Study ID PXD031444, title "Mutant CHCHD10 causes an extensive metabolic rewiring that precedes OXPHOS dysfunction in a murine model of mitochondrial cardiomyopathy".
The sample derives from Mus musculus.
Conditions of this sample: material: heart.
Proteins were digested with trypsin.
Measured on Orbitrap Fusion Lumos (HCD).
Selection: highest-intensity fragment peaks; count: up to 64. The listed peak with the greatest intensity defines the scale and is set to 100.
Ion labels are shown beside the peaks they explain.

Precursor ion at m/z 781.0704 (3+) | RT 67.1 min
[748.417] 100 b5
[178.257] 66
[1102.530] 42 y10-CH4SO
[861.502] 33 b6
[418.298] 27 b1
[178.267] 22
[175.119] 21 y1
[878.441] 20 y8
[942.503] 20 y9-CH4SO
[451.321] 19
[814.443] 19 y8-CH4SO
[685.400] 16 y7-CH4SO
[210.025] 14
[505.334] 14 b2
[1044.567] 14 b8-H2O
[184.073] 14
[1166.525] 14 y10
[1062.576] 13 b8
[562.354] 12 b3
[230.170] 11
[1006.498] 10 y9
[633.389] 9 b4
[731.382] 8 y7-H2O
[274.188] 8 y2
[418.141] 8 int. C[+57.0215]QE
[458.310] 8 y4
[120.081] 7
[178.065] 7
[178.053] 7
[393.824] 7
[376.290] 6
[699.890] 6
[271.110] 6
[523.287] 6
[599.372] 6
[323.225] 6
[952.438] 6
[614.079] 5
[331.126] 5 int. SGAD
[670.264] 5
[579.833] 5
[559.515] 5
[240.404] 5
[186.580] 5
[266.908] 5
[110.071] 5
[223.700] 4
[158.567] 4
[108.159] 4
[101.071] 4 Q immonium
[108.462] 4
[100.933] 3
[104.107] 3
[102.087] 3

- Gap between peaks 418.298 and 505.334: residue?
  The residue matching the gap of 87.036 is serine (S), residue mass 87.032.

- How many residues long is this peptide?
  The peptide has 19 residues.

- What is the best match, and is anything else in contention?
  [+304.2071]-ISGADINSIC[+57.0215]QESGM[+15.9949]LAVR (99%)

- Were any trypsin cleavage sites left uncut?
  Missed sites: 0.

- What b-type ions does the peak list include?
  b1, b2, b3, b4, b5, b6 and b8.

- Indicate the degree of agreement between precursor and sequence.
  Referenced to the computed m/z of 781.0652, the error is +6.6 ppm.

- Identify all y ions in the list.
  y1, y2, y4, y8, y9 and y10.